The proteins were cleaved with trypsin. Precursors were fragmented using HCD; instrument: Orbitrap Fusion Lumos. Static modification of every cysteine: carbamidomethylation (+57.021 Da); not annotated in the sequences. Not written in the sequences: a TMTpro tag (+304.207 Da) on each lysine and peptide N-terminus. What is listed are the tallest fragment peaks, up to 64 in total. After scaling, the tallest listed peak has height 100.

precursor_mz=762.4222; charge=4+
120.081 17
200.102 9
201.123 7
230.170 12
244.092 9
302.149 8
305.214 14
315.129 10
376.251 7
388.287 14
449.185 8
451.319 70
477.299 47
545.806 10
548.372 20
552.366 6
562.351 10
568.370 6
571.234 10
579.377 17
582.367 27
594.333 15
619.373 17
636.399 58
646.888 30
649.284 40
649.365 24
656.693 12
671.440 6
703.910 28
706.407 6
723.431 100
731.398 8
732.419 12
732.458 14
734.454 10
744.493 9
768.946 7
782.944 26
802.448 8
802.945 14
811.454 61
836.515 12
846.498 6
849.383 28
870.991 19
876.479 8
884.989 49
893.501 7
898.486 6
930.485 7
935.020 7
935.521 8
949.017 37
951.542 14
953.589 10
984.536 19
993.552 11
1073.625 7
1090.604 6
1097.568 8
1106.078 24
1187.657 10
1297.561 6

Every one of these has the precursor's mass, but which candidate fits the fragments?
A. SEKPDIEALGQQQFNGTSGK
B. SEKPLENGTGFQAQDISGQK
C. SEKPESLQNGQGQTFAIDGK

Chosen: B (SEKPLENGTGFQAQDISGQK). b and y ions matched: 4 for A, 18 for B and 4 for C.

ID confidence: 99%
What each peak is: 120.08 [immonium F], 200.10 [internal QA], 201.12 [internal IS], 244.09 [internal EN], 305.21 [whole tag], 315.13 [internal AQD], 451.32 [y1], 477.30 [b3++], 562.35 [y2-NH3], 579.38 [y2], 582.37 [b5++], 619.37 [y3-NH3], 636.40 [y3], 646.89 [b6++], 703.91 [b7++], 706.41 [y4-NH3], 723.43 [y4], 732.42 [b8++], 782.94 [b9++], 802.45 [b10-H2O++], 802.95 [b10-NH3++], 811.45 [b10++], 836.52 [y5], 876.48 [b11-NH3++], 884.99 [b11++], 949.02 [b12++], 951.54 [y6], 953.59 [b3], 984.54 [b13++], 1097.57 [b15-NH3++], 1106.08 [b15++]